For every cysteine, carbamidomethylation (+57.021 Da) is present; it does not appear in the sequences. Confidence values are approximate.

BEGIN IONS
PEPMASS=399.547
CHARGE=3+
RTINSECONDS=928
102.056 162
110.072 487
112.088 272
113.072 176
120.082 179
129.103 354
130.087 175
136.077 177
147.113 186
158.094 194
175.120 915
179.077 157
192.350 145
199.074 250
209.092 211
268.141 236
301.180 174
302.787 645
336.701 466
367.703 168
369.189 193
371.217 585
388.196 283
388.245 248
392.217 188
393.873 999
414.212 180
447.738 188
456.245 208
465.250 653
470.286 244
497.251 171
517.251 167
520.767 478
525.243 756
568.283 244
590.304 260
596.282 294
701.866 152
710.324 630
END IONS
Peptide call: [-17.0265]-QREQANVGRR
Probability: 99%
Mods: cyclisation to pyroglutamate on the N-terminus; Theoretical neutral mass: 1195.6170 Da
Fragment matches:
m/z 102.056: E immonium
m/z 112.088: R-NH3 immonium
m/z 158.094: y1-NH3
m/z 175.120: y1
m/z 268.141: b2
m/z 301.180: y5²⁺
m/z 336.701: y6²⁺
m/z 369.189: a3
m/z 371.217: y3-NH3
m/z 388.245: y3
m/z 392.217: y7-NH3²⁺
m/z 393.873: prec-NH3³⁺
m/z 414.212: int(REQ)
m/z 456.245: y8-H2O²⁺
m/z 465.250: y8²⁺
m/z 470.286: y4-NH3
m/z 497.251: a4
m/z 525.243: b4
m/z 568.283: a5
m/z 596.282: b5
m/z 710.324: b6

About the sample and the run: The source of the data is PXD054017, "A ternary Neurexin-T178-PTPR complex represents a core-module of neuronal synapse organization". Organisms in this study: Mus musculus and Rattus norvegicus. Peptides were produced with trypsin as the protease. Precursors were fragmented using HCD.